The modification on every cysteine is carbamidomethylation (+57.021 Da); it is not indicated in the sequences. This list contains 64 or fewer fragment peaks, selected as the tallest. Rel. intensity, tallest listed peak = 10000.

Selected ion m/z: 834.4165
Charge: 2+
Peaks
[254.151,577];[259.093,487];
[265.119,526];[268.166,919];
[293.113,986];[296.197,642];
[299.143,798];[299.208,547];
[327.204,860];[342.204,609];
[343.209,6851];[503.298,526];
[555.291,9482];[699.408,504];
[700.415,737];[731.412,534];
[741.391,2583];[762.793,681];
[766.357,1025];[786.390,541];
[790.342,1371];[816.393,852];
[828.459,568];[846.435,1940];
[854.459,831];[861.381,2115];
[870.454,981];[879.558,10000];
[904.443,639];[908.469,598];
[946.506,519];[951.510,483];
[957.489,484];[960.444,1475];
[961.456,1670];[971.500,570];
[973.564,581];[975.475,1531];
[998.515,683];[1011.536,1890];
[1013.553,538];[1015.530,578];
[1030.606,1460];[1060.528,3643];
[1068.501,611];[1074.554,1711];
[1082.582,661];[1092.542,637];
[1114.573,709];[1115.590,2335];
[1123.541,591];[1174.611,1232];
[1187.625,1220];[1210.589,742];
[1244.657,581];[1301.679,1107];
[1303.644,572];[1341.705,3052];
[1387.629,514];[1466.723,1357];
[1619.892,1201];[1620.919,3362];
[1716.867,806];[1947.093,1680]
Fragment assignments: 904.443 = y8, 975.475 = y9, 1074.554 = y10, 1187.625 = y11, 1244.657 = y12, 1341.705 = y13, 299.143 = a2
Hits:
1) YYPGLVAELTEAGER: probable, 90%
Mods: none
Molecular formula: C75H114N18O25
Calculated mass: 1666.8203 Da
Precursor mass error: -1.1 ppm
Explained intensity: 10%
Protein match: Hydrogen cyanide synthase subunit HcnC (hcnC1, A0ABY3YVF1)
Protein positions: 67-81
Taxon: Streptomyces rimosus
Order not fixed by the main ion series: E8-R15

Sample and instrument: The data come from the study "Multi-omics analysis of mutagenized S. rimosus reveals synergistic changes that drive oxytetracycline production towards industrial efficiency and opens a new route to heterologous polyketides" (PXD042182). Species: Streptomyces rimosus subsp. rimosus. Sample conditions: material: cells. Peptides were produced with trypsin as the protease. Measurements were performed with Q Exactive HF as the instrument. Charge deconvolution was applied to those fragments whose charge was readable.